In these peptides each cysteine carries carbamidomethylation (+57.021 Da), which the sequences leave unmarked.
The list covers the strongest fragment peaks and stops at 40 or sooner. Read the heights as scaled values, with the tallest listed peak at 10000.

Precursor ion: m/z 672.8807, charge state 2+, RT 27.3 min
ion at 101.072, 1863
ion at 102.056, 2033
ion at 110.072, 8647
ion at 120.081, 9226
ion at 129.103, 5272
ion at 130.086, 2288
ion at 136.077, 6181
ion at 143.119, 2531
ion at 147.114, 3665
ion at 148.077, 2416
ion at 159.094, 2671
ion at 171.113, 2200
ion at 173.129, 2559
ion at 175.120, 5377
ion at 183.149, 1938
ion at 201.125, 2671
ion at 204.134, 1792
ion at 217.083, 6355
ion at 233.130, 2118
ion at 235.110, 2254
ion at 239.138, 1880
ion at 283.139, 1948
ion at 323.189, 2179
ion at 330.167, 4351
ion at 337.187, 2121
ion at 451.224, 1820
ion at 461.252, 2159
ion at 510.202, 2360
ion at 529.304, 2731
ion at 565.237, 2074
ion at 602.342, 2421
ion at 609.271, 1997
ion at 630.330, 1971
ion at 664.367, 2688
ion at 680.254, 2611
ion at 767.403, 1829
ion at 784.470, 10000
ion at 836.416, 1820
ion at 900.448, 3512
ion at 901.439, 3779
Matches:
- [+27.9949]-LPANHPLLTGQR, probability 40%
Annotated peaks:
- y7+, 784.470
- imm. H, 110.072
- y1+, 175.120
- prec-NH3++, 664.367
- y11++, 602.342
- y4+, 461.252
- internal PAN, 283.139
- b2+, 239.138
- imm. Q, 101.072

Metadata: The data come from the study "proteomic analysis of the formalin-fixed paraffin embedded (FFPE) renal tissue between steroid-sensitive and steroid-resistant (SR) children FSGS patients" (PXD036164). This sample is of Homo sapiens origin. Proteins were proteolysed with trypsin. The instrument in this experiment was Q Exactive HF; ions were fragmented by HCD.